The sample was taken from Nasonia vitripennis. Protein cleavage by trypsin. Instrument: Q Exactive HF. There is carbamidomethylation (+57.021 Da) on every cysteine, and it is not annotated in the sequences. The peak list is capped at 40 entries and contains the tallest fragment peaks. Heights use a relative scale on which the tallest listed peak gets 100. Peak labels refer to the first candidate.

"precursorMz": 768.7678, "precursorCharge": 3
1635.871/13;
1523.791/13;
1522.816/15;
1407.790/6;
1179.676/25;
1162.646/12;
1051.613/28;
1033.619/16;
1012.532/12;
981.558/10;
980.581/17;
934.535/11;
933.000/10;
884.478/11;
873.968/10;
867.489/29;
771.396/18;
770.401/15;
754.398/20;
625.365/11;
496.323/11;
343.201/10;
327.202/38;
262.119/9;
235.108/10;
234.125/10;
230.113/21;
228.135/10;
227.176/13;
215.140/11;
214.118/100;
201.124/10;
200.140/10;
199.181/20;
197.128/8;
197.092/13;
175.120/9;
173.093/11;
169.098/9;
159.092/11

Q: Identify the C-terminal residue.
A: Residue: lysine (K).

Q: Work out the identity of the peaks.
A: 496.323 y4 | 625.365 y5 | 754.398 y6 | 867.489 y7 | 980.581 y8 | 1051.613 y9 | 1179.676 y10 | 1407.790 y12 | 1522.816 y13 | 1635.871 y14 | 933.000 y16^2 | 214.118 b2 | 327.202 b3 | 1012.532 b9 | 1033.619 y9-18 | 1162.646 y10-17 | 873.968 y15-17^2 | 197.092 b2-17 | 197.128 int(LT-18) | 199.181 int(IL-28) | 200.140 int(NI-28) | 215.140 int(LT) | 227.176 int(IL) | 228.135 int(NI) | 230.113 int(TQ)

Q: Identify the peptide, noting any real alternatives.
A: {"VNILTQLDDIQALLEEHIVK": 0.99}

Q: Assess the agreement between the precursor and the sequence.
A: Referenced to the computed m/z of 768.7652, the error is +3.4 ppm.

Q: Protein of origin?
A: Uncharacterized protein (A0A7M7QFJ0), residues 859 to 878; it is shared, with other genes numbering 3.

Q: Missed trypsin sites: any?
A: Missed cleavages: none.